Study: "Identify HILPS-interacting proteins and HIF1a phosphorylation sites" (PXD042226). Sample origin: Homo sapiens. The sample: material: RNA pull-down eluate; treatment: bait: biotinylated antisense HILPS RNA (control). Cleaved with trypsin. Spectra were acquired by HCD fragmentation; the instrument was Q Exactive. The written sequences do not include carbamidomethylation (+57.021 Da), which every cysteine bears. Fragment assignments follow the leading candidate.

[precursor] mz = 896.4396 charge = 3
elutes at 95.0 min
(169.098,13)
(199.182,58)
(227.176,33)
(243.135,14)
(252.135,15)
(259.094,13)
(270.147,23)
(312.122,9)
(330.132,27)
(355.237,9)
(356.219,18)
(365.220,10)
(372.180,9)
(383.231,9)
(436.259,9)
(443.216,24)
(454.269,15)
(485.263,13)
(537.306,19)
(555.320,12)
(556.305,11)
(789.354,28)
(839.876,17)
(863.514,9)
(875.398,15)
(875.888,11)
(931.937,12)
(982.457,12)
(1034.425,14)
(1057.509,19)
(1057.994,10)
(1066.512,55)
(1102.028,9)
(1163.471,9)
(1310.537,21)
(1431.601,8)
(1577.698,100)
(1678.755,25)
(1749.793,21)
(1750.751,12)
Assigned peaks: int AP 169.10; a2+ 199.18; b2+ 227.18; int IE 243.14; int EE 259.09; int EEA 330.13; b3+ 356.22; int PATI 383.23; int IEEA 443.22; b4+ 485.26; b5+ 556.31; y13++ 789.35; y14++ 839.88; y15++ 875.40; y16++ 931.94; y17++ 982.46; y8+ 1034.43; y19-H2O++ 1057.51; y19-NH3++ 1057.99; y19++ 1066.51; y20++ 1102.03; y9+ 1163.47; y10+ 1310.54; y13+ 1577.70; y14+ 1678.76; y15+ 1749.79
Sequence: IIEEAPATIATPAVFEHM[+31.9898]EQCAVK [fairly high]
Molecular formula: C117H187N29O39S2
Precursor error: -0.5 ppm
Backbone bonds with an ion: 12 of 23
From protein: Acetyl-CoA carboxylase 1 (ACACA, Q13085)
Residues: 387-410
Residues whose order the peaks leave open: P6-A7, P12-V14, H17-K24